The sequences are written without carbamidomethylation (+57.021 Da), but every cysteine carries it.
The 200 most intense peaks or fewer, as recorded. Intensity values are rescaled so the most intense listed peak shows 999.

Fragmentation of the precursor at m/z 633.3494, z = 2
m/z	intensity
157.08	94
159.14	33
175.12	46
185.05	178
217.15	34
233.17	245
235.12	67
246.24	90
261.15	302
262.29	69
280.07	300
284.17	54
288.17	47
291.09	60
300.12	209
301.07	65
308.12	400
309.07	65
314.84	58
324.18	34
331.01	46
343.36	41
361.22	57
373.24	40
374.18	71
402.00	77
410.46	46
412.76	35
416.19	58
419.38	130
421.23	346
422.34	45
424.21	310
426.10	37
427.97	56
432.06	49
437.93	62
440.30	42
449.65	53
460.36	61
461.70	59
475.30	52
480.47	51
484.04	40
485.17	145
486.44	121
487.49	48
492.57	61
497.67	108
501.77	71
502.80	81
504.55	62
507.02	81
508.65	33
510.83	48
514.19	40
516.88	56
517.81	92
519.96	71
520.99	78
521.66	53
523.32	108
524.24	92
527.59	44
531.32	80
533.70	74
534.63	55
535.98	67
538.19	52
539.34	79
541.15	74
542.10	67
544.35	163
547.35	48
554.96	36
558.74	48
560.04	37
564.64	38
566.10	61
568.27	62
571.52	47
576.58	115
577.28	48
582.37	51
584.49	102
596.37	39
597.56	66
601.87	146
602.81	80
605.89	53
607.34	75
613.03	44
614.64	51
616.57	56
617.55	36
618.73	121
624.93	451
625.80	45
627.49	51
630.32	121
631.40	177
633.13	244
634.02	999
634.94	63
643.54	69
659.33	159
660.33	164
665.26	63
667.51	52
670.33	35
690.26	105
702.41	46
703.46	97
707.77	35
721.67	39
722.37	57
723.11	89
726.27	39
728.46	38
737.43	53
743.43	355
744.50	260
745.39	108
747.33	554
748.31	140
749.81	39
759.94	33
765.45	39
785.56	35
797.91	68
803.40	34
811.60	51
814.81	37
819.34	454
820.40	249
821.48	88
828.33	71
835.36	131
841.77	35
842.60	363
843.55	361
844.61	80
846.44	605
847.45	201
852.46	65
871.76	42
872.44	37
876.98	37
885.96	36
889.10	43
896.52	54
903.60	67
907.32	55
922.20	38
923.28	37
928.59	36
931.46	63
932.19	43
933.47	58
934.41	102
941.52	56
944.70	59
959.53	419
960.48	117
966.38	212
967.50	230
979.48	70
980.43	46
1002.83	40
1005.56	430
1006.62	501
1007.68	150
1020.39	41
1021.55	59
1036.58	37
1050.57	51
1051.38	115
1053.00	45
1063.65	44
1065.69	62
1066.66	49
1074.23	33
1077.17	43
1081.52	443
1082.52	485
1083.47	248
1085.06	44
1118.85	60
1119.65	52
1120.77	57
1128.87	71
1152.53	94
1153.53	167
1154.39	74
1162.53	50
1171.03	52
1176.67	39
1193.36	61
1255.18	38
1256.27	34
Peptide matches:
1. M[+15.9949]LYVLQQQVK 0.99
PTMs: oxidation on M1
Error: -0.6 ppm
Explained intensity: 11%
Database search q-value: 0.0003
Protein match: Protein moonraker (KIAA0753, Q2KHM9)
Residues: 268-277
Observed mass: 1264.684 Da
Annotated peaks: 233.17 a2, 246.24 y2, 261.15 b2, 374.18 y3, 424.21 b3, 523.32 b4, 630.32 y5, 743.43 y6, 842.60 y7, 1005.56 y8

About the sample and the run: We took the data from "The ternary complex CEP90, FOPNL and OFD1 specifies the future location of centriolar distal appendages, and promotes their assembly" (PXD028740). The specimen is from Homo sapiens. Conditions of this sample: strain: HEK293 Flp-In T-REx; material: centrosome-nucleus complexes; extract: streptavidin pull-down (BioID). For digestion, trypsin was used. Tandem mass spectra were obtained on Orbitrap Fusion by means of CID fragmentation. Low-resolution MS/MS; allow 0.5 m/z on fragment masses.